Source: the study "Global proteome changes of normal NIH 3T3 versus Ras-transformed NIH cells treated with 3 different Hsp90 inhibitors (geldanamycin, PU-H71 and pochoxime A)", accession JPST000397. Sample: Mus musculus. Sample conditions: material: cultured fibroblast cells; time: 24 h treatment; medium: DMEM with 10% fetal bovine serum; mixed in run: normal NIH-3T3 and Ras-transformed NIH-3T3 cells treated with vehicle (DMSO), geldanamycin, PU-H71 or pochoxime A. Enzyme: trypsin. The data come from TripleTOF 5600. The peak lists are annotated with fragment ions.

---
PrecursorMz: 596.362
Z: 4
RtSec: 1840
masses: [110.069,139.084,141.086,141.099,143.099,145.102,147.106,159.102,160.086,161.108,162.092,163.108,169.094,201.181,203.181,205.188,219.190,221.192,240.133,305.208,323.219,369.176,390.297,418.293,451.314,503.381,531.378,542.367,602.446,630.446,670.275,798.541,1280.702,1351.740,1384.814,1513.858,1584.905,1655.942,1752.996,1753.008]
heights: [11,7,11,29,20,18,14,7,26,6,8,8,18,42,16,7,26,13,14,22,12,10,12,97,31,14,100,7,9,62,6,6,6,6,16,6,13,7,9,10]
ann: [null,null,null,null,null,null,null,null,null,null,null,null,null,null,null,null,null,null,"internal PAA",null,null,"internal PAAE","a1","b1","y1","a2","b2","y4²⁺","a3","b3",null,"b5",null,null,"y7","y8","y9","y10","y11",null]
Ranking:
1) [+304.2054]-LLVPAAEGEDSLK[+304.2054]K[+304.2054]: 99%
Elemental formula: C86[13C]21H184N25[15N]3O31
Monoisotopic mass: 2381.4298 Da
Bonds covered: 9 of 13
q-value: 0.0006
Precursor neutral mass: 2381.419 Da
Residues whose order the peaks leave open: G8-D10, S11-K13